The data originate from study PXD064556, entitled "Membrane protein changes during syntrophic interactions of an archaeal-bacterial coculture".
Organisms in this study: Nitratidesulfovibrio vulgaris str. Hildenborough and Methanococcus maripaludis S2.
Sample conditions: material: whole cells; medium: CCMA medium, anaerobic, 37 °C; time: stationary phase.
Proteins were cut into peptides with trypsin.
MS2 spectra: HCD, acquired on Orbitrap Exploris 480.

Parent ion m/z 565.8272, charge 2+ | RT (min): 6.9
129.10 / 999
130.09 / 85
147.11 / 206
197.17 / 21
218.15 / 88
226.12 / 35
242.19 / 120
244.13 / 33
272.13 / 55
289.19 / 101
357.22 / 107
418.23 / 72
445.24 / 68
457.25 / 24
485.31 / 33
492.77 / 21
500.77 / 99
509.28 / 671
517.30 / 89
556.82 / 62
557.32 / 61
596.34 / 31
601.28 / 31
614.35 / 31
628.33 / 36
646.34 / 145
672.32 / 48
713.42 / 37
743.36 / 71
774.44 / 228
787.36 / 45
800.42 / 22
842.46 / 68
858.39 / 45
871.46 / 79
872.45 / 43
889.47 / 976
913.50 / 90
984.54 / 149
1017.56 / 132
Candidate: IKDKEVEAAK
Probability: 99%
Modifications: none | Formula: C49H87N13O17 | Error: +4.9 ppm | Cleavages seen: 9 of 9 | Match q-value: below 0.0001 | Protein match: Phosphate-binding protein (pstS, Q728X5) | Position in protein: 82-91 | Taxon: Nitratidesulfovibrio vulgaris
Fragment annotation:
y_1-H2O	129.10
y_8	889.47
y_9++	509.28
y_7	774.44
y_1	147.11
b_9	984.54
y_6	646.34
y_9	1017.56
b_2	242.19
b_3	357.22
y_3	289.19
y_9-NH3++	500.77
b_8	913.50
y_5	517.30
y_2	218.15
y_1-NH3	130.09
y_8-H2O	871.46
y_4	418.23
y_8++	445.24
b_7	842.46
precursor-H2O++	556.82
precursor-NH3++	557.32
int. EAA	272.13
b_6	713.42
y_6-H2O	628.33
b_4	485.31
int. KD	244.13
b_5	614.35
b_5-H2O	596.34
b_8++	457.25
b_9++	492.77